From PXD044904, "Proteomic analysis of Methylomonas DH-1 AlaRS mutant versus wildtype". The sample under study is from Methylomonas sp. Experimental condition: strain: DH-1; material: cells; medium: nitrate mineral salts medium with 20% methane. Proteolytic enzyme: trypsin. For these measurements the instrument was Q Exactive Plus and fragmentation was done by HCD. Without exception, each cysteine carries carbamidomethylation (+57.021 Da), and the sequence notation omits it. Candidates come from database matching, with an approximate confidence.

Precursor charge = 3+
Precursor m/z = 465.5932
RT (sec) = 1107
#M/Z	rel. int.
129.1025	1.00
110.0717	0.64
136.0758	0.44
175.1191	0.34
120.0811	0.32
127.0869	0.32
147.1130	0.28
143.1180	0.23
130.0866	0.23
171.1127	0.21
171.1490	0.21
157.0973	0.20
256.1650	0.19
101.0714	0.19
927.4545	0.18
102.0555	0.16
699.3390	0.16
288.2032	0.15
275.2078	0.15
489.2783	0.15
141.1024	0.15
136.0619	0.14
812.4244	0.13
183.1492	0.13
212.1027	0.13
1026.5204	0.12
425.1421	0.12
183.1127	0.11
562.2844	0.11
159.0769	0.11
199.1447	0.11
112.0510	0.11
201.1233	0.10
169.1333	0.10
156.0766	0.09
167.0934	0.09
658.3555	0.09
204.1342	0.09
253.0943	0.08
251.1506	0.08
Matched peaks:
- 147.1130: y1 +K
- 275.2078: y2 +K
- 562.2844: y5 +DGD
- 699.3390: y6 +H
- 812.4244: y7 +I
- 927.4545: y8 +D
- 1026.5204: y9 +V
- 171.1127: b2 +IG
- 129.1025: y1-H2O
- 130.0866: y1-NH3
- 143.1180: a2
- 256.1650: GVV internal
- 425.1421: HDGD internal
- 110.0717: immonium H
First choice: IGVVVDIHDGDKK [0.99]
Modified residues: none | Elemental formula: C61H103N17O20 | Mass error: +0.9 ppm | Share of listed intensity explained: 47% | Cleavages seen: 8 of 12